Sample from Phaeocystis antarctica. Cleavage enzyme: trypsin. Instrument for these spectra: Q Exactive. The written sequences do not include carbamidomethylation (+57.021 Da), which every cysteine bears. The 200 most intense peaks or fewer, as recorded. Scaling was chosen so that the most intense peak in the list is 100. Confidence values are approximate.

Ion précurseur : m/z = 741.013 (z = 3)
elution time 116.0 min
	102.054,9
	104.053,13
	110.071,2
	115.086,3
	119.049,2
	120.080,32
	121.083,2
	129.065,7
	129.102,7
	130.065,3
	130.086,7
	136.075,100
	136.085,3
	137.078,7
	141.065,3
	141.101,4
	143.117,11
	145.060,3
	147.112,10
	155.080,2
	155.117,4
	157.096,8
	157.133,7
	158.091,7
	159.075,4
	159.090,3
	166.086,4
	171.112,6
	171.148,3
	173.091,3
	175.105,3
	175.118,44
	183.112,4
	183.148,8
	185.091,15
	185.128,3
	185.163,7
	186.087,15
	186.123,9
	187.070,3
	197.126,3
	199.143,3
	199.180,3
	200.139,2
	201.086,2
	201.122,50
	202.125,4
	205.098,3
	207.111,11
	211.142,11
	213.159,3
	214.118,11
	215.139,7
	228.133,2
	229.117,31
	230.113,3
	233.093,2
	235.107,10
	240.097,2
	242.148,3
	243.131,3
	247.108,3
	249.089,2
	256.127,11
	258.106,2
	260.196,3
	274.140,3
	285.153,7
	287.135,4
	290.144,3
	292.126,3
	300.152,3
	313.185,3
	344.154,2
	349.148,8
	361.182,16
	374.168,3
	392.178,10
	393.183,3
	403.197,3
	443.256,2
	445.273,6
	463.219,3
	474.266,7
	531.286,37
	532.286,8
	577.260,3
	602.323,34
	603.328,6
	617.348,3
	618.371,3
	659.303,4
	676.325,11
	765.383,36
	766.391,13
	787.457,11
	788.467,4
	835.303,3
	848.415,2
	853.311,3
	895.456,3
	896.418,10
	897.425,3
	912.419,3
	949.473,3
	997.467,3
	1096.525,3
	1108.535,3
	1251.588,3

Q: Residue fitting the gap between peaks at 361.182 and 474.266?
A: Peak-to-peak difference 113.084; matches leucine or isoleucine (L/I), residue mass 113.084.

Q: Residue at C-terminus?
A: R, arginine.

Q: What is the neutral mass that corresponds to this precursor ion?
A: Using (m/z − 1.00728) × 3, the mass is 2220.017 Da.

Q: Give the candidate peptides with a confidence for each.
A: DLYANVVM[Oxidation]SGGTTMYAGIADR - high, 85% / DLYANVVMSGGTTM[Oxidation]YAGIADR - very low, 15%
The site of the modification is ambiguous.

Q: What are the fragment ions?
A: 175.118 (y1), 290.144 (y2), 361.182 (y3), 474.266 (y4), 531.286 (y5), 602.323 (y6), 765.383 (y7), 896.418 (y8), 997.467 (y9), 229.117 (b2), 392.178 (b3), 463.219 (b4), 577.260 (b5), 676.325 (b6), 158.091 (y1-NH3), 344.154 (y3-NH3), 374.168 (b3-H2O), 659.303 (b6-NH3), 201.122 (a2), 129.065 (int(AG)), 141.065 (int(GT-H2O)), 143.117 (int(GI-CO)), 145.060 (int(SG)), 157.133 (int(IA-CO)), 159.075 (int(GT)), 171.112 (int(GI)), 171.148 (int(VV-CO)), 185.128 (int(IA)), 186.087 (int(AN)), 186.123 (int(NV-CO)), 187.070 (int(AD)), 199.143 (int(VV)), 205.098 (int(TM-CO)), 207.111 (int(YA-CO)), 214.118 (int(NV)), 233.093 (int(TM)), 235.107 (int(YA)), 242.148 (int(AGI)), 247.108 (int(VM[Oxidation])), 285.153 (int(ANV)), 292.126 (int(YAG)), 300.152 (int(IAD)), 313.185 (int(NVV)), 349.148 (int(YAN)), 104.053 (Imm-M), 136.075 (Imm-Y), 137.078 (Imm-Y 13C), 202.125 (a2 13C), 393.183 (b3 13C), 532.286 (y5 13C), 603.328 (y6 13C), 766.391 (y7 13C), 897.425 (y8 13C)

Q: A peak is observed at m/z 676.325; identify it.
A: For m/z 676.325, the assignment is b6: the first 6 residues (DLYANV), charge 1+.

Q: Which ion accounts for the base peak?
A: At m/z 136.075: Imm-Y, corresponding to the immonium ion of tyrosine.

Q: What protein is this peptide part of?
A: Actin (PANT1444_LOCUS18605, A0A6T7U5C1), residues 293 to 313.